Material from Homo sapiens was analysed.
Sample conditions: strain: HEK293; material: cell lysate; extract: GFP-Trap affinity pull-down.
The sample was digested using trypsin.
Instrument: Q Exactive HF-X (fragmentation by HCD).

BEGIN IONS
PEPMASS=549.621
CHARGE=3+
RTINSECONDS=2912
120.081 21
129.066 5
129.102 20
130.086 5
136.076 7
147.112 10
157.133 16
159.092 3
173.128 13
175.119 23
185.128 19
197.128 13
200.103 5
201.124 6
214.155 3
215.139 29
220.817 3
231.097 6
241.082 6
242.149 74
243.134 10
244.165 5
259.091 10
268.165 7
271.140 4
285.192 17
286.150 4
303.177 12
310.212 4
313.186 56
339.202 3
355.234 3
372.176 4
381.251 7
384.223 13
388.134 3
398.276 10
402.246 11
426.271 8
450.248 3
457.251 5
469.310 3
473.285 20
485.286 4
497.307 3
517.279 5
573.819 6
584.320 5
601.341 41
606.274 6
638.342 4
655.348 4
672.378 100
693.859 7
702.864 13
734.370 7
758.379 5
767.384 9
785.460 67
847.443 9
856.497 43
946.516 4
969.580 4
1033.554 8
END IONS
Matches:
  LEEELSVLKDQTDK, probability 0.99
Formula: C70H119N17O28; Theoretical neutral mass: 1645.8410 Da; Explained intensity: 19%; Bonds covered: 10 of 13; From protein: Golgin subfamily A member 4 (GOLGA4, Q13439); Position in protein: 703-716; Species: Homo sapiens; Order taken from the database: D10-D13
Matched peaks: y1 147.112; y5 606.274; y6 734.370; y7 847.443; y8 946.516; y9 1033.554; y9 2+ 517.279; y10 2+ 573.819; y11 2+ 638.342; y12 2+ 702.864; y13 2+ 767.384; b2 243.134; b3 372.176; y1-H2O 129.102; y1-NH3 130.086; y12-H2O 2+ 693.859; y13-H2O 2+ 758.379; a2 215.139